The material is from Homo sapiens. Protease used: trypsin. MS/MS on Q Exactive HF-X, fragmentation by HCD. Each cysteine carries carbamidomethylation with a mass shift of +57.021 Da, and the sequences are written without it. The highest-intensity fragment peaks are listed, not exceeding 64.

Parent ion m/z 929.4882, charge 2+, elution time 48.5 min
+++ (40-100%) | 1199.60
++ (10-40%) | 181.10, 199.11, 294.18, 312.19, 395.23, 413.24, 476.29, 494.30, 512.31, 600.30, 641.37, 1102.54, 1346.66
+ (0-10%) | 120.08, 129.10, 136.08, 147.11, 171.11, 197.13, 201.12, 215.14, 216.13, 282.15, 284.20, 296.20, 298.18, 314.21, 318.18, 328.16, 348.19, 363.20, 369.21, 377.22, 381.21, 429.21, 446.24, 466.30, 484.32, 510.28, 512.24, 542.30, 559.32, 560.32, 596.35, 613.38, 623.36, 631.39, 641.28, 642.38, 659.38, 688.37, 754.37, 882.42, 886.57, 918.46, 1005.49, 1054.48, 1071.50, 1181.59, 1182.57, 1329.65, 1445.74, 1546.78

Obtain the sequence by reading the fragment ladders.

Precursor record: m/z 929.4882 | charge 2+ | neutral mass 1856.962 Da.

y ladder as read from the C-terminus, with water plus a proton (19.018) as the base:
y1 147.11: +128.09 = K
y3 318.18: +171.07 = a gap that fits G + N (order open)
y4 446.24: +128.06 = Q
y5 559.32: +113.08 = L/I
y6 688.37: +129.05 = E
y8 918.46: +230.09 = a gap that fits E + T, or M + V (order open)
y9 1005.49: +87.03 = S
y10 1102.54: +97.05 = P
y11 1199.60: +97.06 = P
y12 1346.66: +147.06 = F
y13 1445.74: +99.08 = V
y14 1546.78: +101.04 = T
End of the y ladder to MH+: 311.19 = residues not identified by this step

The b series is read from the N-terminus and starts from a proton (1.007):
b2 199.11: +198.10 = a gap that fits P + T (order open)
b3 312.19: +113.08 = L/I
b4 413.24: +101.05 = T
b5 512.31: +99.07 = V
b6 659.38: +147.07 = F

That gives [198.10]LTVFPPS[230.09]ELQ[171.07]K; these steps do not settle the rest. Leu and Ile weigh the same, so both are written L.

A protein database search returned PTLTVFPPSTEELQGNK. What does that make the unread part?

PT accounts for the 198.10 gap (calc. 198.100).
TE accounts for the 230.09 gap (calc. 230.090).
GN accounts for the 171.07 gap (calc. 171.064).
Whole peptide: calculated 1856.952 Da, measured 1856.962.

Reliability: 0.99
Annotated peaks: immonium F (120.08); y1-H2O (129.10); y1 (147.11); a2 (171.11); b2-H2O (181.10); int. TL-H2O (197.13); b2 (199.11); int. TV (201.12); int. TL (215.14); int. PPS (282.15); a3 (284.20); b3-H2O (294.18); int. LTV-H2O (296.20); b3 (312.19); int. LTV (314.21); y3 (318.18); int. TVF (348.19); b4-H2O (395.23); b4 (413.24); y4-NH3 (429.21); y4 (446.24); a5 (484.32); b5-H2O (494.30); int. PPSTE (512.24); b5 (512.31); y5-NH3 (542.30); y5 (559.32); y11 2+ (600.30); a6 (631.39); int. PPSTEE (641.28); b6-H2O (641.37); b6 (659.38); y6 (688.37); y8 (918.46); y9 (1005.49); y10 (1102.54); y11-H2O (1181.59); y11-NH3 (1182.57); y11 (1199.60); y12-NH3 (1329.65); y12 (1346.66); y13 (1445.74); y14 (1546.78)